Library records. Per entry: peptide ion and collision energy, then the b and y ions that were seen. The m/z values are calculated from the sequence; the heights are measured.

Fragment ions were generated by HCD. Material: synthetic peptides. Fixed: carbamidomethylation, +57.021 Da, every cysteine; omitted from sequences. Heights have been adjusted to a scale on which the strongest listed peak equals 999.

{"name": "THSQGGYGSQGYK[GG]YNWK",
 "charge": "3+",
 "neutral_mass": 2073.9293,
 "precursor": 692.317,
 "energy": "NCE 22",
 "mzs": [147.113, 239.114, 326.146, 333.192, 366.159, 394.670, 426.722, 438.186, 447.235, 454.204, 502.215, 508.253, 511.226, 530.726, 536.764, 568.247, 600.793, 610.298, 612.257, 644.309, 672.820, 731.311, 733.326, 754.352, 782.863, 788.332, 811.373, 814.858, 852.436, 871.880, 875.364, 918.919, 964.919, 1003.423, 1015.500, 1060.444, 1072.521, 1200.580, 1223.508, 1344.633],
 "intensities": [90, 559, 90, 120, 30, 70, 60, 100, 130, 50, 80, 130, 30, 160, 270, 80, 90, 300, 30, 90, 100, 170, 220, 40, 30, 170, 160, 80, 320, 110, 210, 999, 110, 130, 140, 140, 529, 50, 60, 30],
 "ion": ["y1", "b2", "b3", "y2", "b7++", "b8++", "y5++", "b9++", "y3", "b4", "b10++", "y6++", "b5", "b11++", "y7++", "b6", "y8++", "y4", "b12++", "y9++", "y10++", "b7", "b13++", "y11++", "y12++", "b8", "y13++", "b14++", "y5", "b15++", "b9", "y15++", "b16++", "b10", "y6", "b11", "y7", "y8", "b12", "y10"]}

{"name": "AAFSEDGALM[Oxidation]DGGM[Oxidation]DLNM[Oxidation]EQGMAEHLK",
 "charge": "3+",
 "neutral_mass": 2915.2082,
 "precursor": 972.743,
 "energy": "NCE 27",
 "mzs": [143.081, 147.113, 260.197, 290.150, 377.182, 397.256, 595.271, 597.336, 621.251, 652.292, 678.273, 749.310, 785.397, 896.887, 913.456, 1027.918, 1042.499, 1084.460, 1119.979, 1148.489, 1206.003, 1270.524, 1303.577, 1314.040, 1416.661, 1792.766],
 "intensities": [460, 247, 180, 864, 191, 449, 213, 427, 281, 270, 191, 225, 741, 573, 427, 920, 314, 999, 303, 876, 763, 236, 314, 932, 337, 202],
 "ion": ["b2", "y1", "y2", "b3", "b4", "y3", "y10++", "y5", "b6", "y11++", "b7", "b8", "y7", "y16++", "y8", "y18++", "y9", "y19++", "y20++", "y21++", "y22++", "y23++", "y11", "y24++", "y12", "y16"]}

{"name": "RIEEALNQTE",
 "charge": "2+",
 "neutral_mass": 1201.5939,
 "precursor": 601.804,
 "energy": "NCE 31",
 "mzs": [148.060, 249.108, 270.192, 300.161, 356.703, 377.167, 399.235, 413.725, 477.754, 491.210, 528.278, 599.315, 675.331, 712.399, 826.442, 954.500, 1055.548],
 "intensities": [300, 629, 30, 70, 80, 40, 120, 90, 200, 50, 430, 859, 40, 999, 769, 599, 80],
 "ion": ["y1", "y2", "b2", "b5++", "b6++", "y3", "b3", "b7++", "b8++", "y4", "b4", "b5", "y6", "b6", "b7", "b8", "b9"]}

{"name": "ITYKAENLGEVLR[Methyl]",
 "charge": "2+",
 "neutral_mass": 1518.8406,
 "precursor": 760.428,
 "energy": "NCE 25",
 "mzs": [189.135, 215.139, 302.219, 378.202, 401.287, 506.297, 530.330, 571.830, 577.334, 587.351, 653.362, 700.435, 703.886, 706.377, 814.478, 820.420, 933.504, 943.521, 1014.558, 1119.568, 1142.653, 1305.716, 1331.721],
 "intensities": [110, 100, 30, 30, 50, 110, 40, 420, 200, 330, 919, 130, 380, 170, 250, 50, 50, 400, 999, 50, 120, 110, 40],
 "ion": ["y1", "b2", "y2", "b3", "y3", "b4", "y4", "y10++", "b5", "y5", "y11++", "y6", "y12++", "b6", "y7", "b7", "b8", "y8", "y9", "b10", "y10", "y11", "b12"]}

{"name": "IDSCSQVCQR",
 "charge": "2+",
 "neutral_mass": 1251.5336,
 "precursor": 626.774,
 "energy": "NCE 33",
 "mzs": [175.119, 229.118, 303.178, 316.150, 463.208, 469.203, 476.181, 512.719, 562.277, 690.335, 777.367, 790.340, 937.398, 950.371, 1024.430, 1139.457],
 "intensities": [120, 440, 150, 100, 649, 80, 20, 20, 460, 340, 999, 20, 320, 20, 749, 579],
 "ion": ["y1", "b2", "y2", "b3", "y3", "y7++", "b4", "y8++", "y4", "y5", "y6", "b7", "y7", "b8", "y8", "y9"]}

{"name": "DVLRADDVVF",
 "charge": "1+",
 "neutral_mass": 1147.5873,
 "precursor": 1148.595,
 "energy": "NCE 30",
 "mzs": [215.103, 328.187, 484.288, 555.325, 670.352, 785.379, 821.415, 884.447, 983.516, 1033.568],
 "intensities": [80, 50, 100, 50, 470, 999, 50, 120, 190, 290],
 "ion": ["b2", "b3", "b4", "b5", "b6", "b7", "y7", "b8", "b9", "y9"]}

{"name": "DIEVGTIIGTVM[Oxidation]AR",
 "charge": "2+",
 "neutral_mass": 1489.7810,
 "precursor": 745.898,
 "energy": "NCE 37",
 "mzs": [175.119, 229.118, 246.156, 358.161, 393.191, 457.229, 492.260, 514.251, 593.308, 615.298, 650.329, 728.383, 763.413, 876.497, 977.545, 1034.566, 1133.635, 1262.677],
 "intensities": [170, 999, 70, 899, 50, 130, 60, 40, 80, 50, 529, 10, 440, 130, 80, 250, 60, 20],
 "ion": ["y1", "b2", "y2", "b3", "y3", "b4", "y4", "b5", "y5", "b6", "y6", "b7", "y7", "y8", "y9", "y10", "y11", "y12"]}

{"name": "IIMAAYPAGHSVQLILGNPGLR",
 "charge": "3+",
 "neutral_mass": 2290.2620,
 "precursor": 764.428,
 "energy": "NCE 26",
 "mzs": [175.119, 227.175, 358.216, 429.253, 442.277, 500.290, 556.320, 613.342, 663.353, 670.345, 702.410, 726.426, 726.887, 730.920, 814.965, 839.510, 896.497, 932.015, 952.594, 967.534, 1025.524, 1033.054, 1080.652, 1089.596, 1266.753],
 "intensities": [108, 810, 189, 135, 175, 135, 108, 837, 162, 243, 40, 729, 175, 27, 999, 216, 540, 310, 149, 459, 54, 756, 108, 40, 122],
 "ion": ["y1", "b2", "b3", "b4", "y4", "b5", "y5", "y6", "b6", "b13++", "y13++", "y7", "b14++", "y14++", "y16++", "y8", "y17++", "y18++", "y9", "y19++", "b10", "y20++", "y10", "y21++", "y12"]}

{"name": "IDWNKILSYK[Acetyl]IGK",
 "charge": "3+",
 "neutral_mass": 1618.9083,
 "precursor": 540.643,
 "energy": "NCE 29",
 "mzs": [147.113, 204.134, 229.118, 317.218, 325.697, 369.213, 385.713, 425.755, 487.324, 529.241, 546.345, 603.366, 650.387, 657.336, 696.406, 737.419, 753.919, 770.420, 850.503, 883.504, 963.587, 1091.682, 1205.725],
 "intensities": [20, 90, 200, 100, 20, 20, 20, 10, 120, 30, 70, 130, 130, 130, 589, 430, 999, 200, 320, 20, 170, 60, 20],
 "ion": ["y1", "y2", "b2", "y3", "y5++", "y6++", "b6++", "y7++", "y4", "b4", "y9++", "y10++", "y5", "b5", "y11++", "y6", "y12++", "b6", "y7", "b7", "y8", "y9", "y10"]}

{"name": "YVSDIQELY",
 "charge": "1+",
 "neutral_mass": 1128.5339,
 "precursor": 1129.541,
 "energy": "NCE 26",
 "mzs": [182.081, 263.139, 295.165, 350.171, 424.208, 465.198, 552.266, 578.282, 665.350, 706.341, 835.383, 867.409, 948.467],
 "intensities": [60, 130, 80, 50, 30, 500, 410, 529, 50, 420, 999, 40, 619],
 "ion": ["y1", "b2", "y2", "b3", "y3", "b4", "y4", "b5", "y5", "b6", "b7", "y7", "b8"]}

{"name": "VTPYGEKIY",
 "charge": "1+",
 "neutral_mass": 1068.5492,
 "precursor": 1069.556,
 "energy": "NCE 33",
 "mzs": [201.123, 295.165, 298.176, 423.260, 461.239, 518.261, 552.303, 609.324, 647.304, 772.388, 775.398, 869.440, 888.483, 970.488],
 "intensities": [40, 40, 30, 390, 40, 80, 80, 190, 280, 70, 200, 999, 699, 120],
 "ion": ["b2", "y2", "b3", "y3", "b4", "b5", "y4", "y5", "b6", "y6", "b7", "y7", "b8", "y8"]}

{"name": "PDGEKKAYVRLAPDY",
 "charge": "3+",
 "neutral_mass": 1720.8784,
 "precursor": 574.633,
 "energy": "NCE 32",
 "mzs": [182.081, 213.087, 270.108, 297.108, 328.174, 363.693, 394.161, 399.151, 445.224, 465.198, 527.246, 572.809, 598.327, 629.351, 655.341, 662.375, 664.870, 713.396, 726.378, 734.383, 755.407, 770.910, 812.920, 833.452, 889.441, 996.515, 1067.552, 1195.647, 1328.732],
 "intensities": [679, 420, 70, 90, 120, 90, 370, 200, 40, 30, 80, 120, 40, 130, 60, 60, 999, 50, 30, 70, 170, 999, 320, 100, 10, 130, 170, 50, 10],
 "ion": ["y1", "b2", "b3", "y2", "b6++", "b7++", "y3", "b4", "b8++", "y4", "b5", "b10++", "y10++", "b11++", "b6", "y11++", "b12++", "b13++", "b7", "y6", "y13++", "b14++", "y14++", "y7", "b8", "y8", "y9", "y10", "b12"]}

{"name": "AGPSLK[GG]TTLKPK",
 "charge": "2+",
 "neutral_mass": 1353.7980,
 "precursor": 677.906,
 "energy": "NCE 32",
 "mzs": [147.113, 226.119, 244.166, 313.151, 372.261, 521.835, 565.351, 586.392, 604.854, 613.877, 642.388, 668.373, 687.440, 870.468, 929.578, 983.552, 1042.662, 1111.647, 1129.694],
 "intensities": [180, 50, 999, 90, 150, 80, 60, 70, 50, 729, 280, 110, 220, 60, 340, 270, 130, 110, 150],
 "ion": ["y1", "b3", "y2", "b4", "y3", "y8++", "y9++", "y5", "b11++", "y10++", "y11++", "b6", "y6", "b8", "y7", "b9", "y8", "b10", "y9"]}

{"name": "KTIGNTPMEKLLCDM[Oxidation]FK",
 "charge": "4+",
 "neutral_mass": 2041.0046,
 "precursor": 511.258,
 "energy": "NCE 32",
 "mzs": [147.113, 230.150, 257.653, 294.181, 308.177, 343.234, 356.703, 358.641, 400.255, 415.183, 441.217, 476.563, 486.745, 510.245, 514.298, 535.772, 556.244, 600.294, 607.334, 615.346, 665.814, 712.399, 714.340, 716.274, 764.864, 801.405, 829.358, 850.396, 942.442, 1070.537, 1199.580, 1330.620],
 "intensities": [180, 70, 20, 220, 70, 120, 20, 20, 200, 10, 140, 809, 20, 20, 400, 200, 160, 280, 20, 220, 549, 60, 999, 350, 10, 10, 280, 20, 210, 100, 70, 20],
 "ion": ["y1", "b2", "b5++", "y2", "b6++", "b3", "b7++", "y5++", "b4", "y6++", "y3", "y11+++", "b9++", "y12+++", "b5", "y8++", "y4", "y9++", "b11++", "b6", "y10++", "b7", "y11++", "y5", "y12++", "b14++", "y6", "y14++", "y7", "y8", "y9", "y10"]}